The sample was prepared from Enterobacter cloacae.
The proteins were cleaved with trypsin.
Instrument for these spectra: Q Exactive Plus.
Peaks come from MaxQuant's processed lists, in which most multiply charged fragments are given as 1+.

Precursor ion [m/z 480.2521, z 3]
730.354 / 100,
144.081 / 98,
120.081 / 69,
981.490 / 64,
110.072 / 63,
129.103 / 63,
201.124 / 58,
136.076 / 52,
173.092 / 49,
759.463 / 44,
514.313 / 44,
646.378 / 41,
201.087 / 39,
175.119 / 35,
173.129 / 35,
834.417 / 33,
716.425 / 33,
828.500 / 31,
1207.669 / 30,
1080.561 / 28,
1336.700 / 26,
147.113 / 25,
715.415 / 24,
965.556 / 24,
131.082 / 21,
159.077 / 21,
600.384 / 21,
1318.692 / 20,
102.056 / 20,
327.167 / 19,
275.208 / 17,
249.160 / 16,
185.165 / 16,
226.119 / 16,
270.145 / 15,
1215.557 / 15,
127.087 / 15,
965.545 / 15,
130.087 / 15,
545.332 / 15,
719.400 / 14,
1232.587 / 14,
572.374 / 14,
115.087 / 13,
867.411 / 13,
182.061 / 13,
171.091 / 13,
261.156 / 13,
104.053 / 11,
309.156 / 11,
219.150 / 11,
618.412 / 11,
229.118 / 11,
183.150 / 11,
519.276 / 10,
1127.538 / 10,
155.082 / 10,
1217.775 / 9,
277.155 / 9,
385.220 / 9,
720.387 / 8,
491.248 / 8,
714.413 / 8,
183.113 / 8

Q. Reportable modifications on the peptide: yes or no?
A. None to report.

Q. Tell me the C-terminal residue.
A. Lysine, written K.

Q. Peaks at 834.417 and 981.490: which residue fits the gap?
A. The residue mass of phenylalanine (F) is 147.068, which matches the gap of 147.073.

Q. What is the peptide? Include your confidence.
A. ASSLVFDTVEDKK, secure

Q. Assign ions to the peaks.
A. imm E (102.056); imm F (120.081); y1-H2O (129.103); y1-NH3 (130.087); a2 (131.082); y1 (147.113); b2 (159.077); y2 (275.208); y8++ (491.248); y4 (519.276); y6 (719.400); y7 (834.417); y8 (981.490); y9 (1080.561)

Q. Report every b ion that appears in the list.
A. b2.